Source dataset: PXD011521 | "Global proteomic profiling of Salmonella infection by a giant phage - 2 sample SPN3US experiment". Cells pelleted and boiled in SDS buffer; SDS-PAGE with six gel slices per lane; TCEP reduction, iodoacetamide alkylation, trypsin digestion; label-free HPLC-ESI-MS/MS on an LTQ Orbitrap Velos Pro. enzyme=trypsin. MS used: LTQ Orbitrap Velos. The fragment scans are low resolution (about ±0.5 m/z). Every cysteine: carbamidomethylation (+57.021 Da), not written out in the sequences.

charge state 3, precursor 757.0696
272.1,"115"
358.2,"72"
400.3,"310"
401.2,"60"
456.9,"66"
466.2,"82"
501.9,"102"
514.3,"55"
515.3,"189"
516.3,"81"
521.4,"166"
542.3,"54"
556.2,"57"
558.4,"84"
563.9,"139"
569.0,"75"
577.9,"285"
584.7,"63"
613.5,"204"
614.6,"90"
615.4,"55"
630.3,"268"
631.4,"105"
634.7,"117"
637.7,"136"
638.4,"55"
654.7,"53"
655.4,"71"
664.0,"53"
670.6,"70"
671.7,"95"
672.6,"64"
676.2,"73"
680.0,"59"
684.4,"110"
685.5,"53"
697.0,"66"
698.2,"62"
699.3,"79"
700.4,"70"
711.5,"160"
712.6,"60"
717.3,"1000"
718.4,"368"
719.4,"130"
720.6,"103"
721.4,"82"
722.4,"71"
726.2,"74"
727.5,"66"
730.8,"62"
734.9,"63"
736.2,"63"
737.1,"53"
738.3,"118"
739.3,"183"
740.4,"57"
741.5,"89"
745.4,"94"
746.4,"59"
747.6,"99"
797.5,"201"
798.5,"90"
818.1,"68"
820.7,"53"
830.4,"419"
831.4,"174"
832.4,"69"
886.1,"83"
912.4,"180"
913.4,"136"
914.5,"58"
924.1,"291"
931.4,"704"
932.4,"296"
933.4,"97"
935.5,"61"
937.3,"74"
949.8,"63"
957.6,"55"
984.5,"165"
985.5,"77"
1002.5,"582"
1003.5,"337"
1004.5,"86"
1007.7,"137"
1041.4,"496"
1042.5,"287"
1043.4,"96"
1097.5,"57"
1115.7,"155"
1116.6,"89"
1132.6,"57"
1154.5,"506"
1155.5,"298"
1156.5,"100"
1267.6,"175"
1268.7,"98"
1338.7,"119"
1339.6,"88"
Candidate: VRDIEALDELLATLSDDKPR [0.99]
Molecular formula: C97H165N27O35
Calculated mass: 2268.1961 Da
Share of listed intensity explained: 66%
Bond coverage: 14 of 19
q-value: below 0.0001
Order not fixed by the main ion series: V1-R2, D3-A6, P19-R20
Identified fragments: 272.1: y2, 400.3: y3, 515.3: y4, 630.3: y5, 717.3: y6, 830.4: y7, 931.4: y8, 1002.5: y9, 501.9: y9^2+, 1115.7: y10, 558.4: y10^2+, 1007.7: y18^2+, 684.4: b6, 797.5: b7, 912.4: b8, 1041.4: b9, 521.4: b9^2+, 1154.5: b10, 577.9: b10^2+, 1267.6: b11, 634.7: b11^2+, 1338.7: b12, 935.5: b17^2+, 699.3: y6-18, 984.5: y9-18, 711.5: b13-18^2+, 466.2: b4-18 or y8^2+, 401.2: y3 iso1, 516.3: y4 iso1, 631.4: y5 iso1, 685.5: b6 iso1, 718.4: y6 iso1, 798.5: b7 iso1, 831.4: y7 iso1, 932.4: y8 iso1, 1003.5: y9 iso1, 1042.5: b9 iso1, 1116.6: y10 iso1, 1155.5: b10 iso1, 1268.7: b11 iso1, 1339.6: b12 iso1